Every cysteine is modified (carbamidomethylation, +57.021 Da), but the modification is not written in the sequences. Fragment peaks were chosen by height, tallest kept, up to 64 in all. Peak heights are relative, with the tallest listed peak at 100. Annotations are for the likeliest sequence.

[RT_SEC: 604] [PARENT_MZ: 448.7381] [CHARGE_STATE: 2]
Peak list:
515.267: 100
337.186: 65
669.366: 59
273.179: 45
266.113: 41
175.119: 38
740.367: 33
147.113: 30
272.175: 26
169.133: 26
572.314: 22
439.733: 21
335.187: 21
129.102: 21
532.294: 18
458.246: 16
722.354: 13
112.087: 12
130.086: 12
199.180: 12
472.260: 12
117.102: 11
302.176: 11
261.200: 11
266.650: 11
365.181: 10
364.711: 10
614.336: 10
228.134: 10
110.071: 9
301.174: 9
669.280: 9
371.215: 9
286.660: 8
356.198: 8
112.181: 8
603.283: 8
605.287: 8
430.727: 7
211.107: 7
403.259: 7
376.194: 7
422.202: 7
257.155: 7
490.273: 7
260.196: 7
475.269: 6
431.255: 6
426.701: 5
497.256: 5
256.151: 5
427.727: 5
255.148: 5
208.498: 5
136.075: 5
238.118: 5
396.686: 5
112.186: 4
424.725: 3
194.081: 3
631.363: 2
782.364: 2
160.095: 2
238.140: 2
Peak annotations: 112.087 is R-NH3 immonium, 175.119 is y1, 238.118 is a3, 238.140 is y4++, 266.113 is b3, 266.650 is y5++, 337.186 is a4, 356.198 is y7-NH3++, 364.711 is y7++, 365.181 is b4, 371.215 is y3-NH3, 422.202 is b5, 439.733 is precursor-H2O++, 458.246 is y4-NH3, 475.269 is y4, 515.267 is y5-NH3, 532.294 is y5, 614.336 is y6-NH3, 631.363 is y6, 722.354 is b8
Proposed sequence: [-17.0265]-QGPVGSGRR, secure, 99%
Formula: C36H61N15O12; Calculated mass: 895.4624 Da; Mass error: -0.9 ppm; Share of listed intensity explained: 43%; Bonds covered: 5 of 8; Protein: Latent-transforming growth factor beta-binding protein 4 (LTBP4, Q8N2S1); Location: 1173-1181; Protein's organism: Homo sapiens; Neutral mass: 895.462 Da; Stretches of unproven order: Q1-G2, S6-R8

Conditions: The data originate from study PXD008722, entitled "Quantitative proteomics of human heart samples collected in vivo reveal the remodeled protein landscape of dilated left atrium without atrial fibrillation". The sample was sourced from Homo sapiens. Recorded for this sample: material: right atrium biopsy; clinical group: mitral valve regurgitation; fraction: 2. Enzyme used for proteolysis: trypsin. MS instrument: Q Exactive | fragmentation: HCD.